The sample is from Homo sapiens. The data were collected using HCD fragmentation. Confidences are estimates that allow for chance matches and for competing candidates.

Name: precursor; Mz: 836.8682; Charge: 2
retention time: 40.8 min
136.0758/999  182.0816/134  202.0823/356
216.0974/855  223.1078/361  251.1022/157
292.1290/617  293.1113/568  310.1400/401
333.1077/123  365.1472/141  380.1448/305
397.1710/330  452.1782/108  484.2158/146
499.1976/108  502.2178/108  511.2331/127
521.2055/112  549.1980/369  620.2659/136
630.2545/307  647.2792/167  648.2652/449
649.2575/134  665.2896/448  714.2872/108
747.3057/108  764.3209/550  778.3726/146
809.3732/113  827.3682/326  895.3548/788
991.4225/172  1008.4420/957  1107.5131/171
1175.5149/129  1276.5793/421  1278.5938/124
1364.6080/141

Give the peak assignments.
182.0816 = y1 +Y; 310.1400 = y2 +Q; 397.1710 = y3 +S; 764.3209 = y6 +HET; 895.3548 = y7 +M; 1008.4420 = y8 +I; 1107.5131 = y9 +V; 251.1022 = b2 +YS; 365.1472 = b3 +N; 452.1782 = b4 +S; 665.2896 = b6 +NV; 778.3726 = b7 +I; 1175.5149 = b10 +MHE; 292.1290 = y2-H2O; 293.1113 = y2-NH3; 380.1448 = y3-NH3; 991.4225 = y8-NH3; 549.1980 = b5-NH3; 647.2792 = b6-H2O; 648.2652 = b6-NH3; 223.1078 = a2; 202.0823 = int. SN; 216.0974 = int. SQ; 499.1976 = int. MHET; 511.2331 = int. IMHE; 136.0758 = imm Y

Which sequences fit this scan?
YSNSNVIMHETSQY
Conf.: confident
Alternatives: none